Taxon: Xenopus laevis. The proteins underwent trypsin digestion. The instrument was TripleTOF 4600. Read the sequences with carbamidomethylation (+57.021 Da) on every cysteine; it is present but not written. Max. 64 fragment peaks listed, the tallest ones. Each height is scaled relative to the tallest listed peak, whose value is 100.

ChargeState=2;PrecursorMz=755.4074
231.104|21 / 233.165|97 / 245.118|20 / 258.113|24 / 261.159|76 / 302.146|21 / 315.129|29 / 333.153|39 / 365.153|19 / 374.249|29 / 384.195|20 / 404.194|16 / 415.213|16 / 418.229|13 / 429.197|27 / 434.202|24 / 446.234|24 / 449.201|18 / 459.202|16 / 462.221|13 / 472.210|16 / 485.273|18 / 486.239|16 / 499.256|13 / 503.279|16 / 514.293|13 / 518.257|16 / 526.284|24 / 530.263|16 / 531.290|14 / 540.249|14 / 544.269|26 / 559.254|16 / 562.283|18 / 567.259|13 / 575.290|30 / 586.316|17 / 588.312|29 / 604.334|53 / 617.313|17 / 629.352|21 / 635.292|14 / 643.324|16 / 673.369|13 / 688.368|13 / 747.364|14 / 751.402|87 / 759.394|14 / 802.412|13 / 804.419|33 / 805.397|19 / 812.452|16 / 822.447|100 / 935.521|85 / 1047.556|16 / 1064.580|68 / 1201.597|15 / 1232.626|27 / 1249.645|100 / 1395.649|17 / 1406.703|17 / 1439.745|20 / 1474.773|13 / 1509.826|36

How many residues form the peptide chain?
A total of 13 residues.

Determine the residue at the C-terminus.
That is lysine (K).

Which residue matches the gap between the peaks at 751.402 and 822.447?
The residue mass of alanine (A) is 71.037, which matches the gap of 71.045.

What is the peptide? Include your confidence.
LFGQEIAFTELNK (prob. 99%)

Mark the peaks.
a2: 233.165
b2: 261.159
int. GQE: 315.129
b4: 446.234
int. AFTE: 449.201
y4-18: 485.273
y4: 503.279
b5: 575.290
y5-18: 586.316
y10-17^2+: 588.312
y5: 604.334
b6: 688.368
y6: 751.402
b7: 759.394
y7-18: 804.419
y7-17: 805.397
y7: 822.447
y8: 935.521
y9-17: 1047.556
y9: 1064.580
b11-17: 1232.626
b11: 1249.645

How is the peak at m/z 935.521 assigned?
The ion y8 gives the peak at m/z 935.521; it corresponds to the last 8 residues (IAFTELNK), charge 1+.

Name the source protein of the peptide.
Vitellogenin-A2 (P18709), residues 735 to 747; the same sequence is also encoded elsewhere (other genes: 1).